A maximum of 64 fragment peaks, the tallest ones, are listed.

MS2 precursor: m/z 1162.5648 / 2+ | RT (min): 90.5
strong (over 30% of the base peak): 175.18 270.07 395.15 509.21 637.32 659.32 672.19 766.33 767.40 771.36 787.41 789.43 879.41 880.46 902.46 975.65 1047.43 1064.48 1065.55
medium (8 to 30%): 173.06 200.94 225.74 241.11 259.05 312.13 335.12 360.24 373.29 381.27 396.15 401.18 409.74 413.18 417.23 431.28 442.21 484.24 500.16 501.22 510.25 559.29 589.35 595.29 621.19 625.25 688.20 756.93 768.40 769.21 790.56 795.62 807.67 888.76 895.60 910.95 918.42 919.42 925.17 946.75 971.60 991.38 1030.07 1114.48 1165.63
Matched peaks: {"175.18": "y1 +R", "395.15": "y3 +GY", "509.21": "y4 +N", "637.32": "y5 +Q", "766.33": "y6 +E", "879.41": "y7 +I", "1064.48": "y9 +GQ", "1165.63": "y10 +T", "401.18": "b4", "659.32": "b6 +EE", "787.41": "b7 +Q", "918.42": "b8 +M", "1047.43": "y9-NH3", "270.07": "b3-H2O", "173.06": "a2", "373.29": "a4", "510.25": "y4 isotope", "767.40": "y6 isotope", "1065.55": "y9 isotope"}
Assignment: VTSLEEQMAGLTGQIEQNGYR
Posterior probability: 99%
PTMs: none
Elemental formula: C97H158N28O36S
Precursor mass error: +1.6 ppm
Explained intensity: 45%
Bond coverage: 12 of 20
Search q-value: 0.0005
Protein match: TolA-binding protein (N4G62_16135, A0ABU5LUF2)
Observed mass: 2323.115 Da
Residues the ladder does not order: V1-L4, A9-L11, G13-Q14, G19-Y20

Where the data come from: Species listed for the study: Rhizobium sp. Leaf68 and Sphingomonas sp. Leaf257. Digestion protease: trypsin. Precursors were fragmented using HCD; instrument: Orbitrap Fusion. Fragment masses are of low resolution, good to about 0.5 m/z.